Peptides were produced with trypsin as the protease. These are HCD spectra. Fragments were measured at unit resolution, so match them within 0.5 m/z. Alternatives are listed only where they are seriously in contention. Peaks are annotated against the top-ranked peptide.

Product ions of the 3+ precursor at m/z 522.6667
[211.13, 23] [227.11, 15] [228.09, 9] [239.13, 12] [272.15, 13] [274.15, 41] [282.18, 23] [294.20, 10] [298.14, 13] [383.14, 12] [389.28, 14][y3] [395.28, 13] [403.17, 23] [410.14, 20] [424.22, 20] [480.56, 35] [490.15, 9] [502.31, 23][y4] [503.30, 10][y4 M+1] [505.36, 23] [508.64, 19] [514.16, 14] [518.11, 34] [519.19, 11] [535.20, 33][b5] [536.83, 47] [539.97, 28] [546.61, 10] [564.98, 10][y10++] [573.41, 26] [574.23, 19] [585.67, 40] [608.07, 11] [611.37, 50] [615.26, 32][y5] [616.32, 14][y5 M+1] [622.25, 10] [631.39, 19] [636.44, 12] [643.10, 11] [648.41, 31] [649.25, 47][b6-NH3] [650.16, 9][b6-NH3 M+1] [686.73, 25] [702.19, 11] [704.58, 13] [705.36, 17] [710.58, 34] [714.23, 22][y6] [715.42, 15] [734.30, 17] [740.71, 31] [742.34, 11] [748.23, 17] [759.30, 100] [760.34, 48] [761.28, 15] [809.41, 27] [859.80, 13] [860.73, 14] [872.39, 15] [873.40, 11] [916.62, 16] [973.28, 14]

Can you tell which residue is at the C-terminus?
That is arginine (R).

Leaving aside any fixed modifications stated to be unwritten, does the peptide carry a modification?
No reportable modification.

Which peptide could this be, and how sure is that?
VKLPPMSVVLLTLR
Probability correct: 0.95

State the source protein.
Intracellular exo-alpha-L-arabinofuranosidase 2 (abf2, P94552), residues 479 to 492.

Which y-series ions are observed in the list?
y3, y4, y5, y6 and y10.

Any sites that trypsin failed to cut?
Uncut after K2; total 1.